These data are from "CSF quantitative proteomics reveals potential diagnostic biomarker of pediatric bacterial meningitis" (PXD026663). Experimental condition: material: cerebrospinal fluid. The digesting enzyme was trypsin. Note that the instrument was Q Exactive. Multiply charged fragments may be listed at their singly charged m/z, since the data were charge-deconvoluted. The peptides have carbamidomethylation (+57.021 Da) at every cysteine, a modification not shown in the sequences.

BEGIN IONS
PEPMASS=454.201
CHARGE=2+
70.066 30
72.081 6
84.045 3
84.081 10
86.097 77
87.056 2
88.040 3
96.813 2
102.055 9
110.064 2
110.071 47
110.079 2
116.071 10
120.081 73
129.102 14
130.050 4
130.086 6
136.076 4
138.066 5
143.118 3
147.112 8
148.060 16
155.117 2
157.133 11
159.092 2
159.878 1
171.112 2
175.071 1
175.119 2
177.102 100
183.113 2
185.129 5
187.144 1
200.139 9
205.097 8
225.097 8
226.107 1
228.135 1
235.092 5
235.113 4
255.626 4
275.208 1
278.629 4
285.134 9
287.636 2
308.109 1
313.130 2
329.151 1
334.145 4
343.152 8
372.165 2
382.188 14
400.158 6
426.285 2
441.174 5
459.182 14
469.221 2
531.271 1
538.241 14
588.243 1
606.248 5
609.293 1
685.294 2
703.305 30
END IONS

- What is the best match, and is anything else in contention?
  GFPFHSSE
Estimated probability: 98%

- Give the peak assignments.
  177.102 is a2, 120.081 is imm F, 110.071 is imm H, 70.066 is imm P, 703.305 is y6, 148.060 is y1, 382.188 is int(PFH), 459.182 is y4, 102.055 is imm E, 285.134 is int(FH), 205.097 is b2, 343.152 is y6-H2O++, 225.097 is int(HS), 441.174 is y4-H2O, 606.248 is y5, 235.092 is y2, 130.050 is y1-H2O, 84.045 is imm E-H2O, 469.221 is int(PFHS), 372.165 is int(FHS), 685.294 is y6-H2O, 588.243 is y5-H2O, 175.071 is int(SS)

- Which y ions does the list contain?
  y1, y2, y4, y5 and y6.

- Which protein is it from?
  Amyloid beta precursor like protein 1 (APLP1, P51693), residues 557 to 564.